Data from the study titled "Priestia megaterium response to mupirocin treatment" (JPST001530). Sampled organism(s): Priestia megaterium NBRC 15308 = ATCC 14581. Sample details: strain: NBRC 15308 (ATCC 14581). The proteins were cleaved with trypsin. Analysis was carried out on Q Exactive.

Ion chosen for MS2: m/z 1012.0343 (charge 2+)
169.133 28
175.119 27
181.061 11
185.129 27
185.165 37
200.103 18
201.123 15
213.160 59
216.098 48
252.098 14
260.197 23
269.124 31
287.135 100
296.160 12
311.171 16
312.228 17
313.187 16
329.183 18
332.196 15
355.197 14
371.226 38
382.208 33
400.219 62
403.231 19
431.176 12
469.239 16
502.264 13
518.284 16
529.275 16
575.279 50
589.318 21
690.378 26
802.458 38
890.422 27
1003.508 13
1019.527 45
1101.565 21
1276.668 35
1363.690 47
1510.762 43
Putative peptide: ISQALFSGSISELTAEEIK (99%)
Elemental formula: C89H147N21O32; Monoisotopic mass: 2022.0521 Da; Precursor mass error: +1.0 ppm; Matched intensity: 53%; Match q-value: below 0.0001; Protein: Tyrosine--tRNA ligase (tyrS, A0A0B6ASW1); Protein positions: 318-336; Neutral mass: 2022.054 Da
What each peak is: 287.135: int. SQA | 400.219: b4+ | 1363.690: y13+ | 1019.527: y9+ | 1510.762: y14+ | 371.226: y3-H2O+ | 1276.668: y12+ | 382.208: b4-H2O+ | 269.124: int. SQA-H2O | 260.197: y2+ | 589.318: y5+ | 329.183: b3+ | 518.284: y4+ | 311.171: b3-H2O+ | 313.187: int. QAL | 332.196: int. ALF | 201.123: b2+ | 1003.508: precursor-NH3++ | 431.176: int. TAEE